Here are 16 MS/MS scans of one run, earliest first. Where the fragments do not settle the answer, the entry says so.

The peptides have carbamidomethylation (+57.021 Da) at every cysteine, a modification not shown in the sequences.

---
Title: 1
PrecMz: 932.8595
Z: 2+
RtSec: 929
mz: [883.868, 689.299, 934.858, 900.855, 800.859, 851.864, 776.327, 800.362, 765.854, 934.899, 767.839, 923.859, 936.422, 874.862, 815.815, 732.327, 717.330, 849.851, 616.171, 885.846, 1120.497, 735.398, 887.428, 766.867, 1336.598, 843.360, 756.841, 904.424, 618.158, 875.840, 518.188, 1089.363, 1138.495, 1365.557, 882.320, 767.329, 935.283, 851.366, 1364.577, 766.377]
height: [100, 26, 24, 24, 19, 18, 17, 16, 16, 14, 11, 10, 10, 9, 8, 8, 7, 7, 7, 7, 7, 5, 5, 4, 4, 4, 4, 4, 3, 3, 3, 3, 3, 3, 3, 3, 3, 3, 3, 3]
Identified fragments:
689.299 → y6
776.327 → y7 +S
904.424 → y8 +K
1120.497 → y10 +TD
1364.577 → y12 +DE
732.327 → y13²⁺ +V
815.815 → y14²⁺ +S(ph)
616.171 → b5
1089.363 → b9
518.188 → b5-H3PO4
883.868 → p-H3PO4²⁺
900.855 → p-CH4SO²⁺
923.859 → p-H2O²⁺
Rank 1: SM(ox)S(ph)VDETDKSPCEAGR
Est. probability: 0.80
Not ruled out: S(ph)M(ox)SVDETDKSPCEAGR (confidence 0.20)

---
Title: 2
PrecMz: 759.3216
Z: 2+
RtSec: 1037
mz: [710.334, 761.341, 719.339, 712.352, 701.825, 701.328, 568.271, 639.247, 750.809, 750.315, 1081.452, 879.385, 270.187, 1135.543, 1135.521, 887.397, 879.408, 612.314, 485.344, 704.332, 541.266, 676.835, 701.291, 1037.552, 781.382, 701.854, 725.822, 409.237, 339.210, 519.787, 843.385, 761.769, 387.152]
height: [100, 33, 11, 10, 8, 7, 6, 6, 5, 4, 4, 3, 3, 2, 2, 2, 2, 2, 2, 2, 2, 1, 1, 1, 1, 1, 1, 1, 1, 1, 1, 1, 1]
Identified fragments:
879.408 → y7
1081.452 → y9 +SD
639.247 → b5
339.210 → b3-H3PO4
541.266 → b5-H3PO4
701.291 → b6-H3PO4
887.397 → b8-H3PO4
710.334 → p-H3PO4²⁺
750.315 → p-H2O²⁺
750.809 → p-NH3²⁺
Rank 1: RLS(ph)SDCSVTQER
Est. probability: 0.85
Not ruled out: RLSS(ph)DCSVTQER (confidence 0.05)
Matched intensity: 56%; Bonds covered: 2 of 11; Stretches of unproven order: R1-S3, S4-D5, C6-R12

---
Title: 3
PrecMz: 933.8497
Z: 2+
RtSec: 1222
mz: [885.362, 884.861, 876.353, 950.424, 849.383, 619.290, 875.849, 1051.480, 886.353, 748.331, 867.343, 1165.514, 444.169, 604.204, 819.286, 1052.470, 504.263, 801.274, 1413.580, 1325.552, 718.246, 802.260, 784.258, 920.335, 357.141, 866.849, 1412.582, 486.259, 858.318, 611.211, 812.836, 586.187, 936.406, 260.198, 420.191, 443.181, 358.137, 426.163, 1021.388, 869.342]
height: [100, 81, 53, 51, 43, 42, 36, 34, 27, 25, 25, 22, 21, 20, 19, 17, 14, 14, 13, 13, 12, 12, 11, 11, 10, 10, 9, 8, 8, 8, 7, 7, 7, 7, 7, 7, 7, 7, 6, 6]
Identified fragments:
260.198 → y2 +LK
504.263 → y4 +ED
619.290 → y5 +D
748.331 → y6 +E
849.383 → y7 +T
950.424 → y8 +T
1051.480 → y9 +T
1165.514 → y10 +N
1325.552 → y11 +C
1412.582 → y12 +S
486.259 → y4-H2O
812.836 → y14-H3PO4²⁺
357.141 → b4-H3PO4
444.169 → b5-H3PO4
604.204 → b6-H3PO4
718.246 → b7-H3PO4
819.286 → b8-H3PO4
920.335 → b9-H3PO4
1021.388 → b10-H3PO4
884.861 → p-H3PO4²⁺
885.362 → p-H3PO4²⁺ iso1
1413.580 → y12 iso1
Rank 1: GST(ph)ESCNTTTEDEDLK
Est. probability: 0.65
Not ruled out: GS(ph)TESCNTTTEDEDLK (confidence 0.25); GSTES(ph)CNTTTEDEDLK (confidence 0.10)

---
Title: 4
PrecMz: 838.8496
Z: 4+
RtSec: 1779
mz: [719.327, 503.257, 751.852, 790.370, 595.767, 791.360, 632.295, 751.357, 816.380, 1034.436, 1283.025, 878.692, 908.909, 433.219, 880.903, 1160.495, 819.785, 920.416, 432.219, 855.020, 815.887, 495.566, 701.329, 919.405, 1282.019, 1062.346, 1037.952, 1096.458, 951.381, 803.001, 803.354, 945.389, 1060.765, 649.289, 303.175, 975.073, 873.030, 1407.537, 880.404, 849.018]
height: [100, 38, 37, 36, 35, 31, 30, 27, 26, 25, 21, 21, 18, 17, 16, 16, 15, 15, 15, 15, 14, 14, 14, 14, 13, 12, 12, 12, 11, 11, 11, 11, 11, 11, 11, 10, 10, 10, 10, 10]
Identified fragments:
303.175 → y3 +GAR
432.219 → y4 +E
503.257 → y5 +A
632.295 → y6 +E
719.327 → y7 +S
790.370 → y8 +A
919.405 → y9 +E
1034.436 → y10 +D
1407.537 → y13 +EDE
595.767 → b11²⁺
751.357 → b14²⁺ +PTI
815.887 → b15²⁺ +E
880.404 → b16²⁺ +E
908.909 → b17²⁺ +G
649.289 → b18³⁺ +E
1037.952 → b19²⁺ +E
1282.019 → b23²⁺
855.020 → b23³⁺
878.692 → b24³⁺ +A
701.329 → y7-H2O
880.903 → b16²⁺ iso1
920.416 → y9 iso1
Rank 1: RRPGAS(ph)PTGETPTIEEGEEDEDEASEAEGAR
Est. probability: 0.65
Not ruled out: RRPGASPTGET(ph)PTIEEGEEDEDEASEAEGAR (confidence 0.25); RRPGASPT(ph)GETPTIEEGEEDEDEASEAEGAR (confidence 0.05)

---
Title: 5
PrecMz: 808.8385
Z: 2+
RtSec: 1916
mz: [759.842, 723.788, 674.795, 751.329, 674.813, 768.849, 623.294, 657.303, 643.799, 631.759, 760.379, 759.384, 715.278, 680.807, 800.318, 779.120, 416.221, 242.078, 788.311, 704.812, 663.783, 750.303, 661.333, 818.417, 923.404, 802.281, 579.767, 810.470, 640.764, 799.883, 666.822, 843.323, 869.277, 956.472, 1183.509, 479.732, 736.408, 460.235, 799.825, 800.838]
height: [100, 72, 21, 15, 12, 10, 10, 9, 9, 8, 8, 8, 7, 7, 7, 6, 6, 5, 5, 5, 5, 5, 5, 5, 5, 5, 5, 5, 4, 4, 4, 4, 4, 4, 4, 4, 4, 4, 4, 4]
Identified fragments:
416.221 → y4
661.333 → y7 +SSA
723.788 → y13²⁺
674.795 → y13-H3PO4²⁺
715.278 → y13-NH3²⁺
759.842 → p-H3PO4²⁺
799.825 → p-H2O²⁺
800.318 → p-NH3²⁺
Rank 1: GLPS(ph)PYNM(ox)SSAPGSR
Est. probability: 0.30
Not ruled out: GLPSPYNM(ox)SS(ph)APGSR (confidence 0.15); GLPSPYNM(ox)S(ph)SAPGSR (confidence 0.10)

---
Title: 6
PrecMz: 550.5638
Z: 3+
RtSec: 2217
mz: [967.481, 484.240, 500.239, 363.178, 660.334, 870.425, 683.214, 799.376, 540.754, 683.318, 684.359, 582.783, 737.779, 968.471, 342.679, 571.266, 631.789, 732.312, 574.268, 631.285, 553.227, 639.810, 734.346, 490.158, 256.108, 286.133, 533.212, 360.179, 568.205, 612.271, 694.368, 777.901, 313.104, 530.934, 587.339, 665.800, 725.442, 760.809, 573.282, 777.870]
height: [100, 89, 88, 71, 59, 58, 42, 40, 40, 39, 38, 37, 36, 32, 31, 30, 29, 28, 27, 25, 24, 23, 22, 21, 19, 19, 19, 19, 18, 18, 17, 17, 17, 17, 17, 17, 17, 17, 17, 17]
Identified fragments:
363.178 → y3 +MGR
500.239 → y4 +H
571.266 → y5 +A
684.359 → y6 +L
342.679 → y6²⁺
799.376 → y7 +D
870.425 → y8 +A
967.481 → y9 +P
484.240 → y9²⁺
732.312 → y13²⁺
683.214 → b5
582.783 → y11-H3PO4²⁺
639.810 → y12-H3PO4²⁺
683.318 → y13-H3PO4²⁺
256.108 → b2-H2O
Rank 1: WSNS(ph)QPADLAHMGR
Est. probability: 0.85
Not ruled out: WS(ph)NSQPADLAHMGR (confidence 0.10)
Matched intensity: 56%; Bonds covered: 8 of 13; Stretches of unproven order: S2-Q5, M12-R14

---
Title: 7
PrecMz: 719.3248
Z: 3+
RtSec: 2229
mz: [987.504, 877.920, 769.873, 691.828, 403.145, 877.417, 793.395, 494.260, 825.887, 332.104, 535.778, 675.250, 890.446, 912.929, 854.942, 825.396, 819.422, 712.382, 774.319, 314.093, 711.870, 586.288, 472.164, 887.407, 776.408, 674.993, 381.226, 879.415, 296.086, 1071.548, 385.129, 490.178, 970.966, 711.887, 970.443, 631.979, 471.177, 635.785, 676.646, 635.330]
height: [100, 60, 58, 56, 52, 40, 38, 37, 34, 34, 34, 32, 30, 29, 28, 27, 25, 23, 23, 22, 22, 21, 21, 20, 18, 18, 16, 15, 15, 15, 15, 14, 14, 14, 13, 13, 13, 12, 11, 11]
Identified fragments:
381.226 → y3 +PHK
793.395 → y7
890.446 → y8 +P
987.504 → y9 +P
494.260 → y9²⁺
691.828 → y12²⁺ +ITT(ph)
769.873 → y14²⁺ +GV
877.417 → y16²⁺ +SQ
912.929 → y17²⁺ +A
970.443 → y18²⁺ +D
332.104 → b3 +(ac)-SSD
403.145 → b4 +A
490.178 → b5 +S
675.250 → b7 +QG
774.319 → b8 +V
887.407 → b9 +I
535.778 → y10-H3PO4²⁺
825.396 → y15-NH3²⁺
314.093 → b3-H2O
385.129 → b4-H2O
472.164 → b5-H2O
877.920 → y16²⁺ iso1
Rank 1: (ac)-SSDASQGVITT(ph)PPPPSMPHK
Est. probability: 0.95
Matched intensity: 70%; Bonds covered: 12 of 19; Stretches of unproven order: S1-S2, T10-T11, P14-M17, P18-K20

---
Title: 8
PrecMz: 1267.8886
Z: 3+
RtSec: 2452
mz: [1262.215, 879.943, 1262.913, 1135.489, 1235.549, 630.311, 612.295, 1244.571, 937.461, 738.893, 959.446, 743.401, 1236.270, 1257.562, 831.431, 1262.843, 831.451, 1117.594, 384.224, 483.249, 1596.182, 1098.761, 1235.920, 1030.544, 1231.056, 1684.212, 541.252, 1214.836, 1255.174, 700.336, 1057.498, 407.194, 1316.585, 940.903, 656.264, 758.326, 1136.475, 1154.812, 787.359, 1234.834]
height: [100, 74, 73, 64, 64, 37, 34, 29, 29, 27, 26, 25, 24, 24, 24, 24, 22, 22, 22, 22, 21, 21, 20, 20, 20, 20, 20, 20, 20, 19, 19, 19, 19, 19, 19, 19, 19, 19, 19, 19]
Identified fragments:
630.311 → y6
743.401 → y7 +L
1030.544 → y10 +SLS
1117.594 → y11 +S
831.431 → y17²⁺
879.943 → y18²⁺ +P
937.461 → y19²⁺ +D
541.252 → b5
612.295 → b6 +A
1057.498 → y21-NH3²⁺
1262.215 → p-NH3³⁺
Rank 1: SPVQEASSATDTDTNS(ph)QEDPADTASVSSLSLSTGHTK
Est. probability: 0.20
Not ruled out: SPVQEASS(ph)ATDTDTNSQEDPADTASVSSLSLSTGHTK (confidence 0.20); SPVQEAS(ph)SATDTDTNSQEDPADTASVSSLSLSTGHTK (confidence 0.10); SPVQEASSATDT(ph)DTNSQEDPADTASVSSLSLSTGHTK (confidence 0.10)

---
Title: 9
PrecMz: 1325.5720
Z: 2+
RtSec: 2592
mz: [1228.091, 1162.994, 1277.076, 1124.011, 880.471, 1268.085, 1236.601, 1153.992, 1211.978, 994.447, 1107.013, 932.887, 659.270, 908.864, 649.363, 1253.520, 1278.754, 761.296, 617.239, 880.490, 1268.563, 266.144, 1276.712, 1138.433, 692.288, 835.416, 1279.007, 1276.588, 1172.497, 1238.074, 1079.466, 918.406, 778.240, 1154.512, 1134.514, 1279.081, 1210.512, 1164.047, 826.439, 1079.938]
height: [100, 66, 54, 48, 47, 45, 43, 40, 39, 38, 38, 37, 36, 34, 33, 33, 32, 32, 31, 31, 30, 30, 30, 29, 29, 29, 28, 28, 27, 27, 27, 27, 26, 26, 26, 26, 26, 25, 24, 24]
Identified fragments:
649.363 → y6
835.416 → y8 +GE
1211.978 → y21²⁺
692.288 → b6
1162.994 → y21-H3PO4²⁺
1276.588 → p-H3PO4²⁺
Rank 1: KVPS(ph)EASFS(ph)DVHLEEGESNSLTK
Est. probability: 0.20
Not ruled out: KVPS(ph)EAS(ph)FSDVHLEEGESNSLTK (confidence 0.20); KVPSEAS(ph)FS(ph)DVHLEEGESNSLTK (confidence 0.15)

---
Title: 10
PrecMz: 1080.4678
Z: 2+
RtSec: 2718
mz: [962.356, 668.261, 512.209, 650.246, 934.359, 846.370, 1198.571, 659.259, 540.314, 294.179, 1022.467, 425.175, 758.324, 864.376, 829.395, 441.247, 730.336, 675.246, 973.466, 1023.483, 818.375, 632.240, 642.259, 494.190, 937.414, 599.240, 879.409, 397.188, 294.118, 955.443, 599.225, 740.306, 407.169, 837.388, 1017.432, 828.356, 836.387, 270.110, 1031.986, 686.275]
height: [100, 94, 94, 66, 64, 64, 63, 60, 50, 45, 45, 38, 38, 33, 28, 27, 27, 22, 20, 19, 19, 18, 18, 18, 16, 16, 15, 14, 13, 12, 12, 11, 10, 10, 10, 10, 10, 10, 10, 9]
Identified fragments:
294.179 → y2 +FK
441.247 → y3 +F
540.314 → y4 +V
829.395 → y7 +SSD
973.466 → y9 +GS
1198.571 → y11 +PQ
425.175 → b4
512.209 → b5 +S
599.240 → b6 +S
962.356 → b9 +S(ph)PV
955.443 → y9-H2O
270.110 → b3-H2O
407.169 → b4-H2O
494.190 → b5-H2O
668.261 → b7-H3PO4
864.376 → b9-H3PO4
934.359 → a9
Rank 1: (ac)-ASSHSSS(ph)PVPQGSSSDVFFK
Est. probability: 0.98
Matched intensity: 58%; Bonds covered: 9 of 19; Stretches of unproven order: A1-H4, S7-V9, P10-Q11, G12-S13, S14-D16, F19-K20

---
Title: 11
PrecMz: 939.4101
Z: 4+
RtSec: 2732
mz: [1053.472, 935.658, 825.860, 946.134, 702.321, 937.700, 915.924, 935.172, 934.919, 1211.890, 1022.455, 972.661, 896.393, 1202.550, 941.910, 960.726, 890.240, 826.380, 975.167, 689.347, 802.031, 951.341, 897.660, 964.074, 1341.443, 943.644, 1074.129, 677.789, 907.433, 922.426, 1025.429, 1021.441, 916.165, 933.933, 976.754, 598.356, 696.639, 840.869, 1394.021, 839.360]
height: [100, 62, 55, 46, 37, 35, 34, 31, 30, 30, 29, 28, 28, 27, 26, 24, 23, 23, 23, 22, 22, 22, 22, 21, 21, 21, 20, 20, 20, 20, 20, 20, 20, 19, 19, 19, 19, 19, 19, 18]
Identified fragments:
677.789 → y11²⁺
825.860 → y15²⁺
839.360 → b15²⁺
702.321 → b19³⁺
933.933 → y18-H3PO4²⁺
934.919 → p-H2O⁴⁺
935.172 → p-NH3⁴⁺
Rank 1: HPPLYSDHSPLCADSLGQEPGAASFQNDS(ph)PPQVR
Est. probability: 0.45

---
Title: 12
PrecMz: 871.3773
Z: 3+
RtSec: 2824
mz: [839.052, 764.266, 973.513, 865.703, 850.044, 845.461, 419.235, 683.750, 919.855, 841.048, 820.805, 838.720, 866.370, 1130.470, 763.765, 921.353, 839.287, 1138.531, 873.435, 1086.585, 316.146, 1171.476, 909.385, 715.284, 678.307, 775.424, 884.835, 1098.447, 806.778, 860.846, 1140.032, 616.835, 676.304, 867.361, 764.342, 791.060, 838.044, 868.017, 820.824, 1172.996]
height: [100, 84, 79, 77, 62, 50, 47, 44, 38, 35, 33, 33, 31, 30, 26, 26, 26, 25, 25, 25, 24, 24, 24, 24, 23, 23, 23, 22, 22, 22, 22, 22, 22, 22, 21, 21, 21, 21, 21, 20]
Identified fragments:
419.235 → y3 +FPR
845.461 → y7
973.513 → y8 +Q
1086.585 → y9 +I
683.750 → b10²⁺
763.765 → b11²⁺ +C
919.855 → b14²⁺ +IQA
838.720 → p-H3PO4³⁺
850.044 → p-CH4SO³⁺
865.703 → p-NH3³⁺
Rank 1: (ac)-M(ox)DEETRHS(ph)LECIQANQIFPR
Est. probability: 0.60
Not ruled out: (ac)-M(ox)DEET(ph)RHSLECIQANQIFPR (confidence 0.30)

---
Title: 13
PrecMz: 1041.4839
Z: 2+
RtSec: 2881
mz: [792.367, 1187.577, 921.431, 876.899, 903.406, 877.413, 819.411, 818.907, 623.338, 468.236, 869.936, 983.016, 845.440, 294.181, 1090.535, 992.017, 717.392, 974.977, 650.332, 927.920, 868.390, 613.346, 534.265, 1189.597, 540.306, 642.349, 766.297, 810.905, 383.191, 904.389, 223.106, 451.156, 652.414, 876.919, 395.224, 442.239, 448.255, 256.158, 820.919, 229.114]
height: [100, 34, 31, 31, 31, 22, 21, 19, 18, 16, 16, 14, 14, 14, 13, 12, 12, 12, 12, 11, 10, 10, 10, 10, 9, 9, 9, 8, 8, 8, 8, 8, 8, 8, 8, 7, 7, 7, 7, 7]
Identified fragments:
448.255 → y4
792.367 → y7 +PSC
1090.535 → y10 +GIQ
1187.577 → y11 +P
876.899 → y16²⁺
229.114 → b2 +EV
540.306 → b5 +TPL
903.406 → y8-NH3
868.390 → y16-NH3²⁺
623.338 → b6-H2O
Rank 1: EVTPLTSS(ph)PGIQPSCGMIK
Est. probability: 0.55
Not ruled out: EVTPLTS(ph)SPGIQPSCGMIK (confidence 0.20); EVTPLT(ph)SSPGIQPSCGMIK (confidence 0.15)

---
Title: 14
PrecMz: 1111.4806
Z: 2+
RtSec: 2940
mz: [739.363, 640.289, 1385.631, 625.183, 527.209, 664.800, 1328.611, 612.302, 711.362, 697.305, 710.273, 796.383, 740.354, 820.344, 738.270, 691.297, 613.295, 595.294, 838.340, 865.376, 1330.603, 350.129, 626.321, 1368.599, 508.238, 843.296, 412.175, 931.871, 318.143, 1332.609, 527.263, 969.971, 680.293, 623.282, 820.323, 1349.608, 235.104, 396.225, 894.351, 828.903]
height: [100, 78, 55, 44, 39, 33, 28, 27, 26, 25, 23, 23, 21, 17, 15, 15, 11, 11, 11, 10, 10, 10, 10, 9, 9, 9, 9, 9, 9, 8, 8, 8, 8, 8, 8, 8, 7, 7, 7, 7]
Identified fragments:
691.297 → y6
820.344 → y7 +E
1328.611 → y12
664.800 → y12²⁺
1385.631 → y13 +G
625.183 → b5
738.270 → b6 +L
894.351 → b8 +VG
1368.599 → y13-NH3
412.175 → b4-H3PO4
527.209 → b5-H3PO4
640.289 → b6-H3PO4
739.363 → b7-H3PO4
820.323 → b7-NH3
796.383 → b8-H3PO4
710.273 → a6
Rank 1: NS(ph)LDDLVGPPSNLEGQSDER
Est. probability: 0.90
Matched intensity: 64%; Bonds covered: 6 of 19; Stretches of unproven order: N1-D5, P9-L13, G15-R20

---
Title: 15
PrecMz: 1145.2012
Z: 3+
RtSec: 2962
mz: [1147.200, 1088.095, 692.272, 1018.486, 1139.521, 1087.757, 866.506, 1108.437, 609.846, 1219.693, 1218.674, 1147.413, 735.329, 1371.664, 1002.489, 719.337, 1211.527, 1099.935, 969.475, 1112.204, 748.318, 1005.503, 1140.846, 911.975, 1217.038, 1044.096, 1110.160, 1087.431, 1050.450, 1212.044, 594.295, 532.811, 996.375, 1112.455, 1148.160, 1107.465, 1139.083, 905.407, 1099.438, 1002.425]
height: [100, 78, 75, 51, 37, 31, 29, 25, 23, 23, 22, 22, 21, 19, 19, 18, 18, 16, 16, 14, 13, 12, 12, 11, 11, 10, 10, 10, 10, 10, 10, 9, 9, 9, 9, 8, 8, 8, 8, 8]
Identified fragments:
866.506 → y8
532.811 → y10²⁺ +PT
1218.674 → y12 +PG
609.846 → y12²⁺
911.975 → y17²⁺
1108.437 → b20²⁺
1099.438 → b20-H2O²⁺
1099.935 → b20-NH3²⁺
1139.521 → p-NH3³⁺
Rank 1: TSSDSALHTSVM(ox)NPS(ph)PQDTYPGPTPPSILPSR
Est. probability: 0.15
Not ruled out: TSSDS(ph)ALHTSVM(ox)NPSPQDTYPGPTPPSILPSR (confidence 0.10); TSS(ph)DSALHTSVM(ox)NPSPQDTYPGPTPPSILPSR (confidence 0.10); TS(ph)SDSALHTSVM(ox)NPSPQDTYPGPTPPSILPSR (confidence 0.05)

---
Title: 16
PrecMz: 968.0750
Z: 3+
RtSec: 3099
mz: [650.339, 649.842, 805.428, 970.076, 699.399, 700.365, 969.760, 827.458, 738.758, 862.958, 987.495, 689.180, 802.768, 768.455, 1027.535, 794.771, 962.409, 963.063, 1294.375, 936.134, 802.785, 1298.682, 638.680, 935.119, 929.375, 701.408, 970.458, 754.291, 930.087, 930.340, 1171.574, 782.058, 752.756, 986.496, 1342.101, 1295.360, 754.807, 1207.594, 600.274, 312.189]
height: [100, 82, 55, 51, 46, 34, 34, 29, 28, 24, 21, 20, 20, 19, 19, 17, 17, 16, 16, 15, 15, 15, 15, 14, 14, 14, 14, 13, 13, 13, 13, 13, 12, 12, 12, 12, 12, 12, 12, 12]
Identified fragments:
699.399 → y6
827.458 → y7 +Q
1298.682 → y11
649.842 → y11²⁺
700.365 → y12²⁺ +T
805.428 → y14²⁺ +PI
689.180 → b6
962.409 → p-NH3³⁺
312.189 → int PIT
650.339 → y11²⁺ iso1
Rank 1: ASGDY(ph)DNDCTNPITPLCTQPDQVIK
Est. probability: 0.60
Not ruled out: AS(ph)GDYDNDCTNPITPLCTQPDQVIK (confidence 0.25)

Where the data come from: Source species: Homo sapiens. Protein cleavage by trypsin. Source instrument: autoflex.